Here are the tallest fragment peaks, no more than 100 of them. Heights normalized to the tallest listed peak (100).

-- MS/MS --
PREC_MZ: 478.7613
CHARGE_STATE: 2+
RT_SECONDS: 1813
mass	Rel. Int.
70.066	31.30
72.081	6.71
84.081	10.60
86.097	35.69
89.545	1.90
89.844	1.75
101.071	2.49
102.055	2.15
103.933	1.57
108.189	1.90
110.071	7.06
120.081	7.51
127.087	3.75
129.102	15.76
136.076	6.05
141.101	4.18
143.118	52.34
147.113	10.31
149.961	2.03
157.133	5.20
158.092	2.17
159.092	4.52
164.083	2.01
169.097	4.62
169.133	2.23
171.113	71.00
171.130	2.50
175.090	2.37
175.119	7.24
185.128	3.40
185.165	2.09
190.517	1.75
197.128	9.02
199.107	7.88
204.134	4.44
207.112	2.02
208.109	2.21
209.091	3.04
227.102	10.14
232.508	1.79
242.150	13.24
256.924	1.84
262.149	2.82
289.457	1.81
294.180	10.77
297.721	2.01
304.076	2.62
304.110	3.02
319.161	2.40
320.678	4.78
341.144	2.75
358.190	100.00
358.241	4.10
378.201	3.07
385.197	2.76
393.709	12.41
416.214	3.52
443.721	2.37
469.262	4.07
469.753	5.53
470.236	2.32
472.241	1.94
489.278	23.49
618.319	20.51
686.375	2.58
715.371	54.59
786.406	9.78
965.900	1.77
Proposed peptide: GLAPENLSR (0.99)
Modifications: none; Elemental formula: C40H69N13O14; Monoisotopic mass: 955.5087 Da; Mass error: -0.7 ppm; Intensity explained: 74%; Cleavages seen: 6 of 8; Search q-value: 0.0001; Measured neutral mass: 955.508 Da; Residues whose order the peaks leave open: G1-L2, N6-L7
Peak labels:
70.066 → imm(P)
86.097 → imm(L/I)
102.055 → imm(E)
141.101 → int AP-CO
143.118 → a2
157.133 → int LA-CO
158.092 → y1-NH3
169.097 → int AP
171.113 → b2
175.119 → y1
185.128 → int LA
199.107 → int PE-CO
209.091 → int PE-H2O
227.102 → int PE
242.150 → b3
262.149 → y2
341.144 → int PEN
358.190 → y6++
385.197 → y7-NH3++
393.709 → y7++
469.753 → precursor-H2O++
489.278 → y4
618.319 → y5
715.371 → y6
786.406 → y7

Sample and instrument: The sample was prepared from Maribacter sp. MAR_2009_72. Protein digestion was performed with trypsin. The instrument in this experiment was Q Exactive HF; ions were fragmented by HCD.